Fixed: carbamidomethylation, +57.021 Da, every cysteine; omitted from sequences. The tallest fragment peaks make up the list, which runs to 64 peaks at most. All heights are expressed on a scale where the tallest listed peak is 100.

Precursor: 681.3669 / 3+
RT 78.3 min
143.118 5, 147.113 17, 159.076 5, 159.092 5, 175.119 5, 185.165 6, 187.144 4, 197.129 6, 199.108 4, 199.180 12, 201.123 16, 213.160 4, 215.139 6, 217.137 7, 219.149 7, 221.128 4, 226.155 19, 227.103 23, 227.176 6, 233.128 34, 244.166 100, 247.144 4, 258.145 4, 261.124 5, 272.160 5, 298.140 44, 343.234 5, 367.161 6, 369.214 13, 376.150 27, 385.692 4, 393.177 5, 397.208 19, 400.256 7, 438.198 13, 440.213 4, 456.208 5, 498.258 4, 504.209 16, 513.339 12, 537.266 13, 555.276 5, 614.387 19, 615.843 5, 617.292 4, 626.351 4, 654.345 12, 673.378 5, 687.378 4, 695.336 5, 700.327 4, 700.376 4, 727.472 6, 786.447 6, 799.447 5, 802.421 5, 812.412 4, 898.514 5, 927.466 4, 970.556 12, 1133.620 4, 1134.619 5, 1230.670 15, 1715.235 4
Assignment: SAPEAVTGVPYDQLTIGVPK (confidence 99%)
PTMs: none | Molecular formula: C92H148N22O30 | Theoretical neutral mass: 2041.0732 Da | Precursor error: +2.8 ppm | Matched intensity: 62% | Bond coverage: 13 of 19
Matched peaks:
147.11  y1
159.08  b2
226.16  y2-H2O
244.17  y2
258.15  int(VTG)
272.16  int(AVT)
298.14  int(APE)
343.23  y3
367.16  b4-H2O
376.15  int(PYD)
397.21  int(PEAV)
400.26  y4
438.20  b5-H2O
456.21  b5
498.26  int(PEAVT)
504.21  int(PYDQ)
513.34  y5
537.27  b6-H2O
555.28  b6
614.39  y6
615.84  y11^2
617.29  int(PYDQL)
695.34  b8-H2O
727.47  y7
812.41  b9
970.56  y9
1133.62  y10
1134.62  y10 isotope
1230.67  y11
Apparently also in the isolation window: DRIPFAVVGSNTVLEVNGR (3+, m/z 681.71): y1 175.12, y6 687.38, b6 700.38, y7 786.45, b7 799.45, b8 898.51

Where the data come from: The protein sample was treated with trypsin for digestion. Which instrument? Q Exactive.